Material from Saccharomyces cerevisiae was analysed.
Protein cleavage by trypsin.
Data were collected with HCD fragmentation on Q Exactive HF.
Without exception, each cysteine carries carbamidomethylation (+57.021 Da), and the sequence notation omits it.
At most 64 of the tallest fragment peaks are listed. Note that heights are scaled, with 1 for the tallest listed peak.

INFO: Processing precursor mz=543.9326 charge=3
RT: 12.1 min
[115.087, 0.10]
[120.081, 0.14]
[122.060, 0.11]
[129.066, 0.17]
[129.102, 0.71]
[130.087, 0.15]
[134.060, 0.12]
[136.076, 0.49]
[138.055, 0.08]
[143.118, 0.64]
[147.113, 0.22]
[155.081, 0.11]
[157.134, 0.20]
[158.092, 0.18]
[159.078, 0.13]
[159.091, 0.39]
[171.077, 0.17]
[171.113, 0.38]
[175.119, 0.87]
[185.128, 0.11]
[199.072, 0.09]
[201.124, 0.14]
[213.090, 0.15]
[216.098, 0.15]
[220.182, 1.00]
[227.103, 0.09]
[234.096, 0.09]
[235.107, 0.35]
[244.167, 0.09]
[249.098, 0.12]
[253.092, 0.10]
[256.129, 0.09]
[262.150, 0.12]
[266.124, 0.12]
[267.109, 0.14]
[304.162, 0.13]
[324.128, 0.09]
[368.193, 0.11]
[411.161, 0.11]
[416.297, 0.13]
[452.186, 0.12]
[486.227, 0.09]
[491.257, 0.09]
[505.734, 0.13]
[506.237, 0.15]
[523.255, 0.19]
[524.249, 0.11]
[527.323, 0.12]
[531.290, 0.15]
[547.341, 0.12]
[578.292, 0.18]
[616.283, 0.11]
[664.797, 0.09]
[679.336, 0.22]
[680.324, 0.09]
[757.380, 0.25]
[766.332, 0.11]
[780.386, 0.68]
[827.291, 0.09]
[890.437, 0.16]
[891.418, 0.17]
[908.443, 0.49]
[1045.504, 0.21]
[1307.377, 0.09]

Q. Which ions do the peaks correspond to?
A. 143.118: a2; 158.092: y1-NH3; 171.113: b2; 175.119: y1; 262.150: y2; 324.128: int(GEH); 452.186: int(GEHQ); 491.257: y4; 523.255: y9^2; 578.292: y5; 616.283: y11^2; 664.797: y12-H2O^2; 679.336: y6; 780.386: y7; 890.437: y8-H2O; 891.418: y8-NH3; 908.443: y8; 1045.504: y9

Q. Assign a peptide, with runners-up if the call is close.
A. VALDGEHQTTSTQSR (firm)

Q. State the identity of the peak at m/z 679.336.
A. Peak m/z 679.336 -> y6: the last 6 residues (TSTQSR), charge 1+.

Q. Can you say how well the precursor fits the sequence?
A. Since the calculated m/z is 543.9324, the error works out to +0.3 ppm.

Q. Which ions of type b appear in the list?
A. b2.